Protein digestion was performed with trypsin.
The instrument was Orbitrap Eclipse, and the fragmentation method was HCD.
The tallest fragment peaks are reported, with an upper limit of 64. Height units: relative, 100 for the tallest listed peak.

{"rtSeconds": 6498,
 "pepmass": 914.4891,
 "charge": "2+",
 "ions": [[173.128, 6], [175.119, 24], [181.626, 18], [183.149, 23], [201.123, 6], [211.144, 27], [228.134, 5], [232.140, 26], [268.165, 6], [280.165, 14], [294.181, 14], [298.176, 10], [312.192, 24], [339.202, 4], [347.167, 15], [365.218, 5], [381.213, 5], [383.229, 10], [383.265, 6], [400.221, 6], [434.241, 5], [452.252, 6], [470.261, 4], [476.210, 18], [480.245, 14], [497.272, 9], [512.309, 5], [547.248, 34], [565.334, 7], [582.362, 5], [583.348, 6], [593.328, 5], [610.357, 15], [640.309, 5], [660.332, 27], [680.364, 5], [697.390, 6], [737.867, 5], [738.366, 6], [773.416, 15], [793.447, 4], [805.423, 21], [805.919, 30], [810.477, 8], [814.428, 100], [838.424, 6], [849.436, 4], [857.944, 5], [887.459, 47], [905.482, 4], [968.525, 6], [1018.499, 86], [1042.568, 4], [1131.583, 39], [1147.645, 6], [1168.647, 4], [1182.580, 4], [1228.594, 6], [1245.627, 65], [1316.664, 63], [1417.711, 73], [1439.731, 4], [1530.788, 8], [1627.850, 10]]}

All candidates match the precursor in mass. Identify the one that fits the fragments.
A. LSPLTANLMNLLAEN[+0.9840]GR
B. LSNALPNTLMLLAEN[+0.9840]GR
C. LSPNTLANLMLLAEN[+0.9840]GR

Choice A (LSPLTANLMNLLAEN[+0.9840]GR). b and y ion matches: 24 for A, 12 for B and 16 for C.

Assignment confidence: 0.99
Interpreted peaks: [(175.119, "y(1)"), (232.140, "y(2)"), (347.167, "y(3)"), (476.210, "y(4)"), (547.248, "y(5)"), (660.332, "y(6)"), (773.416, "y(7)"), (887.459, "y(8)"), (1018.499, "y(9)"), (1131.583, "y(10)"), (1245.627, "y(11)"), (1316.664, "y(12)"), (1417.711, "y(13)"), (1530.788, "y(14)"), (1627.850, "y(15)"), (814.428, "y(15)++"), (857.944, "y(16)++"), (201.123, "b(2)"), (298.176, "b(3)"), (512.309, "b(5)"), (583.348, "b(6)"), (697.390, "b(7)"), (810.477, "b(8)"), (1168.647, "b(11)"), (1228.594, "y(11)-NH3"), (805.423, "y(15)-H2O++"), (805.919, "y(15)-NH3++"), (849.436, "y(16)-NH3++"), (280.165, "b(3)-H2O"), (565.334, "b(6)-H2O"), (680.364, "b(7)-NH3"), (793.447, "b(8)-NH3"), (173.128, "a(2)"), (905.482, "prec-H2O++"), (183.149, "PL-CO internal"), (211.144, "PL internal"), (228.134, "NL internal"), (294.181, "PLT-H2O internal"), (312.192, "PLT internal"), (383.229, "PLTA internal"), (400.221, "LTAN internal"), (497.272, "PLTAN internal"), (610.357, "PLTANL internal")]